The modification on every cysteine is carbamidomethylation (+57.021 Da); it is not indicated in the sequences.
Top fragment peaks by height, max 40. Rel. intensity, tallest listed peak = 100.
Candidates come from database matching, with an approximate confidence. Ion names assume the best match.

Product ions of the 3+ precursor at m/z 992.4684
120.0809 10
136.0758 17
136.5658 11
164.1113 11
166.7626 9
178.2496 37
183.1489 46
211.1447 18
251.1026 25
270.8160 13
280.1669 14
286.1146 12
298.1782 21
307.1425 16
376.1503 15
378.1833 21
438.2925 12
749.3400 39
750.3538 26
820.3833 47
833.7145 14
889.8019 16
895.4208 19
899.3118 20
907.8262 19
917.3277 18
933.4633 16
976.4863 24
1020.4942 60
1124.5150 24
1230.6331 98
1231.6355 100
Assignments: 307.1425 = y2, 378.1833 = y3, 749.3400 = y6, 820.3833 = y7, 933.4633 = y8, 1020.4942 = y9, 1230.6331 = y11, 376.1503 = b3, 1124.5150 = b10, 251.1026 = a2, 183.1489 = int. PI-CO, 211.1447 = int. PI, 280.1669 = int. PIS-H2O, 298.1782 = int. PIS, 120.0809 = imm F, 136.0758 = imm Y, 1231.6355 = y11 isotope
Possible identities:
#1 DYPIACFSGLYVNNMPISIAGWQACK (high, 90%)
Molecular formula: C134H199N33O38S3 | Precursor mass error: +0.6 ppm | Intensity explained: 69% | Cleavages seen: 9 of 25 | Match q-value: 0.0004 | Residues the ladder does not order: D1-P3, I4-L10, Y11-M15, P16-I17, G21-Q23, C25-K26

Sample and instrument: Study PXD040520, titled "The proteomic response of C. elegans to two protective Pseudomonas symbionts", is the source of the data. Material from Caenorhabditis elegans was analysed. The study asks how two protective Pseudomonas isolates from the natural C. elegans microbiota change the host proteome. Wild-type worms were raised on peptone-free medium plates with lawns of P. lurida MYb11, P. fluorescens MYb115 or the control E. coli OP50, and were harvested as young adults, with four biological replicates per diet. The sample: material: whole body; genotype: wild type; treatment: Escherichia coli OP50 (control); time: 12 h post L4 (young adult); medium: peptone-free medium plates. Protein digestion was performed with trypsin. Run on Orbitrap Fusion Lumos, fragmented with HCD.